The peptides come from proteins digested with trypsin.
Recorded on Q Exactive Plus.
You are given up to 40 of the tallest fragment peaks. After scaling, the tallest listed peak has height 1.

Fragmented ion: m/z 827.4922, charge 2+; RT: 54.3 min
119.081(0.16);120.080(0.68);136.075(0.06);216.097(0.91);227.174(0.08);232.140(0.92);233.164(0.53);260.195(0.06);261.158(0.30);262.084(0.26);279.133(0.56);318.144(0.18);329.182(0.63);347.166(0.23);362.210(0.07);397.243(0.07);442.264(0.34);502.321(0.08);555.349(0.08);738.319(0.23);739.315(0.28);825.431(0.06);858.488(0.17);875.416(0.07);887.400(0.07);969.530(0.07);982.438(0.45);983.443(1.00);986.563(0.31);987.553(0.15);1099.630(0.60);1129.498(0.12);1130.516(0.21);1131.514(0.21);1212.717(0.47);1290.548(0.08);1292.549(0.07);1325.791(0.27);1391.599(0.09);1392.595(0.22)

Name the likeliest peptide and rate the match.
TNILLLQNEIEILK [0.99]

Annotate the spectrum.
216.097 -> b2 | 260.195 -> y2 | 329.182 -> b3 | 442.264 -> b4 | 502.321 -> y4 | 555.349 -> b5 | 858.488 -> y7 | 969.530 -> y8-NH3 | 1099.630 -> y9 | 1212.717 -> y10 | 1325.791 -> y11

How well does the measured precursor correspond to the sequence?
The error is -0.9 ppm, given a calculated m/z of 827.4929.

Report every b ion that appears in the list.
b2, b3, b4 and b5.